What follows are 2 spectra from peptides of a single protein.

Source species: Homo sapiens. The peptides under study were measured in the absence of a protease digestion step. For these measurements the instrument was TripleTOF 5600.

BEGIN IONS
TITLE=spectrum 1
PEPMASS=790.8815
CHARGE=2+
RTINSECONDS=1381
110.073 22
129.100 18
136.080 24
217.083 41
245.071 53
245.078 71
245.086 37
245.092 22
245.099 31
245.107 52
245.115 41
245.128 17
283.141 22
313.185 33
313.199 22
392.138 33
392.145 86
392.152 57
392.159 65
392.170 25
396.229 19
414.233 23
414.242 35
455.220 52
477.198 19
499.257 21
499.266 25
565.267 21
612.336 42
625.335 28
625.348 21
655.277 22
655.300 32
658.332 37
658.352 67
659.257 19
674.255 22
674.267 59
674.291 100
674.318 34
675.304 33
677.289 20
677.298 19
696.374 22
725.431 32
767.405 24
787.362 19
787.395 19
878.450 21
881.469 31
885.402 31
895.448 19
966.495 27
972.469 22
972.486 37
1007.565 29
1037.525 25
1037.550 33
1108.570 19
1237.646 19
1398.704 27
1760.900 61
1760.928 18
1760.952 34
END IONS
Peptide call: DEVEAAAQAAGIHDAI
Match confidence: 99%
Other possibilities: none found
Annotation: 245.078: b2+, 455.220: y4+, 217.083: a2+, 885.402: b9+, 625.335: y6+, 966.495: y10+, 1037.525: y11+, 767.405: y8+, 110.073: imm(H), 696.374: y7+, 878.450: y9-NH3+, 895.448: y9+, 1108.570: y12+

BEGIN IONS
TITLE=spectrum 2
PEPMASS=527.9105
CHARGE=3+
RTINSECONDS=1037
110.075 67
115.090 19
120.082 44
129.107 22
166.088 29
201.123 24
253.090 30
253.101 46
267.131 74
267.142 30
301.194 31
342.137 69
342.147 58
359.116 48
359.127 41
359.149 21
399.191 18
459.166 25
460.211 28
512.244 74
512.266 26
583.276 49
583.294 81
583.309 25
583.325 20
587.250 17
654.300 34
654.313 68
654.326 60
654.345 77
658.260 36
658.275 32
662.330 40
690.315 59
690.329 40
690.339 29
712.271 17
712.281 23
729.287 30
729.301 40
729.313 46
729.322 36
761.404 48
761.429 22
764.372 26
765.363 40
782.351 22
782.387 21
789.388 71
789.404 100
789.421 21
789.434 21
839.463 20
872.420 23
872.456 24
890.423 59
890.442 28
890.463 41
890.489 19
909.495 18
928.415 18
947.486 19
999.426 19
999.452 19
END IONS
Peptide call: NDEVEAAAQAAGIHDA
Match confidence: 99%
Other possibilities: none found
Annotation: 512.244: y5+, 342.137: y3+, 654.326: y7+, 583.276: y6+, 359.116: b3+, 765.363: y8-NH3+, 729.301: b7+, 658.275: b6+, 764.372: y8-H2O+, 712.281: b7-NH3+, 782.387: y8+, 999.426: b10+, 928.415: b9+

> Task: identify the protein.
ATP-binding cassette sub-family B member 6 (ABCB6, Q9NP58).

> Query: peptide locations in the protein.
NDEVEAAAQAAGIHDA (693-708), DEVEAAAQAAGIHDAI (694-709).

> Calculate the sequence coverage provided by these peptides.
17/842 residues (2%).